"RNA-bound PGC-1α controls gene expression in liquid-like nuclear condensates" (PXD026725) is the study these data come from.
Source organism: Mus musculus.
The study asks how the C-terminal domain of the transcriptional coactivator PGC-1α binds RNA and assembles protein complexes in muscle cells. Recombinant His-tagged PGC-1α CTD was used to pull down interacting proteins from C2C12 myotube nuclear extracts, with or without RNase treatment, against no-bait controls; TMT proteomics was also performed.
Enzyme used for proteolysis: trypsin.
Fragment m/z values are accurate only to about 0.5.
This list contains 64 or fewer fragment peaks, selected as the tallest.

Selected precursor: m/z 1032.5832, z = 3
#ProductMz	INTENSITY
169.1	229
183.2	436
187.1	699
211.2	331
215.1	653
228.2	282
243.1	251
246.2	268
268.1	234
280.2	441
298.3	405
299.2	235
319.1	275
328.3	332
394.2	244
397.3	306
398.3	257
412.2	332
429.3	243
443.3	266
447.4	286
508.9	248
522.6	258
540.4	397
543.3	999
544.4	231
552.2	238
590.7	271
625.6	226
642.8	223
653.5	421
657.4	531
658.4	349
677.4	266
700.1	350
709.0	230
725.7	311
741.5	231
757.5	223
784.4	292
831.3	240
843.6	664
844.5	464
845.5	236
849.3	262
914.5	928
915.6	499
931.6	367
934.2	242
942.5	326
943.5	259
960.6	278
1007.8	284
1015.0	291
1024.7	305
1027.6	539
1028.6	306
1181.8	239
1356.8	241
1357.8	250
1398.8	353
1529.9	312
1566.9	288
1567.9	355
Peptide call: TLLEGPLKQSTFTLPLSNQLASVNPSLVK
Confidence: good
Alternatives: n/a
Modifications: none | Chemical formula: C140H235N35O43 | Theoretical neutral mass: 3094.7278 Da | Precursor error: -0.0 ppm | Explained intensity: 44% | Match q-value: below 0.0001 | Source protein: Latent-transforming growth factor beta-binding protein 2 (Ltbp2, O08999) | Position in protein: 432-460 | Protein's organism: Mus musculus | Neutral mass: 3094.728 Da
Annotated peaks: 543.3 = y5 | 914.5 = y9 | 187.1 = a2 | 843.6 = y8 | 215.1 = b2 | 1027.6 = y10 | 657.4 = y6 | 915.6 = y9 13C | 844.5 = y8 13C | 328.3 = b3 | 1529.9 = b14 | 1028.6 = y10 13C | 784.4 = y15(2+) | 1015.0 = y19(2+) | 1566.9 = y15 | 228.2 = y2-H2O | 246.2 = y2 | 1357.8 = y13 13C | 429.3 = y4-NH3 or a4 | 1356.8 = y13 | 544.4 = y5 13C | 709.0 = b13(2+)